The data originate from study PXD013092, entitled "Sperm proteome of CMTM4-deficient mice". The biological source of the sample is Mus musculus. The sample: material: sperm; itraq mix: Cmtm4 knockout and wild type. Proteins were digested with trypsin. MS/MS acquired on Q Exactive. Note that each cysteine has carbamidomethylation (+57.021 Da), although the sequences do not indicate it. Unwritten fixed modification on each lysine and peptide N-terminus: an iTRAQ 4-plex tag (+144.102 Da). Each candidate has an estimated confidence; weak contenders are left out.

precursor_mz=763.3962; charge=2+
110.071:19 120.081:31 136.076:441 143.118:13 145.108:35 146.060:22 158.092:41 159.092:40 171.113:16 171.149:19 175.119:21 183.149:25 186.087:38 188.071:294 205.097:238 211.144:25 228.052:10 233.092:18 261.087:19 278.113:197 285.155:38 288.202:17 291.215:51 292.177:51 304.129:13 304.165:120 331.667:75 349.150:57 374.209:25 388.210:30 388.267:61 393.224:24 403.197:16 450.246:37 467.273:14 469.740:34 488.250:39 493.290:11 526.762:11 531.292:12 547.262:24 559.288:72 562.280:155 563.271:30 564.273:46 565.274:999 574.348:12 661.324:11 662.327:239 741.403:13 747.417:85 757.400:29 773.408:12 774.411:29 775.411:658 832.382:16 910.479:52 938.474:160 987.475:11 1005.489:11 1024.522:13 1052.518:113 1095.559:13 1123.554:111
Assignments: 205.097 y(1), 304.165 y(2), 292.177 b(1), 393.224 b(2), 450.246 b(3), 565.274 b(4), 662.327 b(5), 775.411 b(6), 938.474 b(7), 1052.518 b(8), 1123.554 b(9), 547.262 b(4)-H2O, 757.400 b(6)-H2O, 747.417 a(6), 910.479 a(7), 1024.522 a(8), 1095.559 a(9), 143.118 int AV-CO, 158.092 int NA-CO, 171.113 int AV, 183.149 int PL-CO, 186.087 int NA, 211.144 int PL, 278.113 int YN, 285.155 int NAV, 349.150 int YNA, 374.209 int PLY, 488.250 int PLYN, 559.288 int PLYNA, 120.081 immonium F, 136.076 immonium Y, 159.092 immonium W, 145.108 tag ion
Suggested sequence: FTGDPLYNAVVW, probability 99%
Elemental formula: C71[13C]3H104N15[15N]O19
Calculated mass: 1524.7735 Da
Precursor error: +2.9 ppm
Share of listed intensity explained: 79%
Backbone bonds with an ion: 11 of 11
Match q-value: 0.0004
From protein: Glycerol kinase 2 (Gk2, Q9WU65)
Organism: Mus musculus
Measured neutral mass: 1524.778 Da
Termini: one end was not made by the enzyme
Residues the ladder does not order: none